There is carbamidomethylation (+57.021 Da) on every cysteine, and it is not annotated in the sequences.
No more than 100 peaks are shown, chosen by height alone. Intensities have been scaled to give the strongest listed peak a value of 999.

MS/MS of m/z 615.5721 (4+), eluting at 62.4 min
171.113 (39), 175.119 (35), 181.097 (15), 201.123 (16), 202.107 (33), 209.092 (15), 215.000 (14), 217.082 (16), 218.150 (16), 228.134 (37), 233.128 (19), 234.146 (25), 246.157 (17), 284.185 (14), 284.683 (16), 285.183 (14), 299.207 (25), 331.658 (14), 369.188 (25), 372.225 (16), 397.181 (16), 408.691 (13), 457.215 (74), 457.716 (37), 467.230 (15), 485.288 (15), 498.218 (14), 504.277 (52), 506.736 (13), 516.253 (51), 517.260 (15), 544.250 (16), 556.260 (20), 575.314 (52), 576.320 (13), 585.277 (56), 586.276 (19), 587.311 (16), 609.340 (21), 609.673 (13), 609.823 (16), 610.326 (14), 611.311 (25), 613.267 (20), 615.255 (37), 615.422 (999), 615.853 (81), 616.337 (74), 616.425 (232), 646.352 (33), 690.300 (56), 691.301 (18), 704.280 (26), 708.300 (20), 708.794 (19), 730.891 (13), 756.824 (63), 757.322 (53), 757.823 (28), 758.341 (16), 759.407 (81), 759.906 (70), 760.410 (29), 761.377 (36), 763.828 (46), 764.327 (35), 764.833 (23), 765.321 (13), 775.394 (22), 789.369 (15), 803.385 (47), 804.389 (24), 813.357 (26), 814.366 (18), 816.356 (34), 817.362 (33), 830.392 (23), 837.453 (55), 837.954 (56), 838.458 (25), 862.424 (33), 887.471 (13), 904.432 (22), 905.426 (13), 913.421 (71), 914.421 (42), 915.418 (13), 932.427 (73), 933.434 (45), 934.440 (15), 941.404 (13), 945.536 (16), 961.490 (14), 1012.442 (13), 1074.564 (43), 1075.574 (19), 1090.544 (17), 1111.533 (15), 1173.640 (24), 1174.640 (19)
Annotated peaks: 234.146 -> y2 +SK, 504.277 -> y5 +GNV, 575.314 -> y6 +A, 646.352 -> y7 +A, 761.377 -> y8 +D, 862.424 -> y9 +T, 961.490 -> y10 +V, 1090.544 -> y11 +E, 609.823 -> y12++ +K, 611.311 -> y18+++, 830.392 -> b7, 498.218 -> b4-NH3, 813.357 -> b7-NH3, 941.404 -> b8-NH3, 1012.442 -> b9-NH3, 506.736 -> b9-NH3++, 1111.533 -> b10-NH3, 556.260 -> b10-NH3++, 576.320 -> y6 isotope, 610.326 -> y12++ isotope, 814.366 -> b7-NH3 isotope
Likeliest peptide: QDEK[+14.0157]ISDQAVIKEVTDAAGNVSK
Assignment confidence: confident, 99%
Modifications: methylation on K4
Molecular formula: C103H175N29O40
Theoretical neutral mass: 2458.2551 Da
Error: +1.7 ppm
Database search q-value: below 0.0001
Protein's organism: Ectocarpus siliculosus
Precursor neutral mass: 2458.259 Da
Order not fixed by the main ion series: Q1-I5, S6-D7, Q8-I11, G19-V21, S22-K23

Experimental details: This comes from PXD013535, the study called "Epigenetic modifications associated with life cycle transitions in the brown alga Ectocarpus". This sample is of Ectocarpus siliculosus origin. Sample details: strain: Ec32; material: histones from isolated nuclei; extract: acid-extracted histones, SDS-PAGE gel band, protease digest. The protein sample was treated with trypsin for digestion. The mass spectrometer used was Q Exactive HF-X, with HCD as the fragmentation method.